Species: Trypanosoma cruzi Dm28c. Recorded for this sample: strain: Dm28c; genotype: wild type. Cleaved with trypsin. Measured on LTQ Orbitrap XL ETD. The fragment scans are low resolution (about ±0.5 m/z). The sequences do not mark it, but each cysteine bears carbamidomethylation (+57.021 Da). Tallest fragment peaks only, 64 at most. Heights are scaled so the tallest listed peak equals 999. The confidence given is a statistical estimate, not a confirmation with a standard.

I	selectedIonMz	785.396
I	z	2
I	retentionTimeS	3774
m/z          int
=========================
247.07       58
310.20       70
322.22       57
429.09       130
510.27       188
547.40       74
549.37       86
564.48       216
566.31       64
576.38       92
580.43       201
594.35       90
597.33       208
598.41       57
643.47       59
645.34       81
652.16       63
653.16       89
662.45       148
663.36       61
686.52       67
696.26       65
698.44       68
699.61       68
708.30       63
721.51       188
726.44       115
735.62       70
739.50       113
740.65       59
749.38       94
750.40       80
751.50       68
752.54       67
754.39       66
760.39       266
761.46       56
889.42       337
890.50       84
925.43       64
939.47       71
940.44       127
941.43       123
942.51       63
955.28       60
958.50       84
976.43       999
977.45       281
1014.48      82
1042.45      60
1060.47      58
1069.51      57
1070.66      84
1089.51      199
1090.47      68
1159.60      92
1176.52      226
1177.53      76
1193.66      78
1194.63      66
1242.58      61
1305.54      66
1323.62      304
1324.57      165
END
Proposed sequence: VFFSLSEYSSIYK, probability 99%
Mods: none
Calculated monoisotopic mass: 1568.7763 Da
Explained intensity: 58%
Backbone bonds with an ion: 9 of 12
Source protein: Thiol-dependent reductase 1 (TCDM_06784, V5DBY4)
Organism: Trypanosoma cruzi
Neutral mass: 1568.777 Da
Order not shown by the fragments: V1-F2, S10-I11, Y12-K13
What each peak is: 310.20 y2; 510.27 y4; 597.33 y5; 760.39 y6; 889.42 y7; 976.43 y8; 1089.51 y9; 1176.52 y10; 1323.62 y11; 662.45 y11^2; 247.07 b2; 594.35 b5; 1060.47 b9; 958.50 y8-18; 1159.60 y10-17; 1305.54 y11-18; 576.38 b5-18; 1042.45 b9-18; 1242.58 b11-18; 566.31 a5; 598.41 y5 13C; 761.46 y6 13C; 890.50 y7 13C; 977.45 y8 13C; 1090.47 y9 13C; 1177.53 y10 13C; 1324.57 y11 13C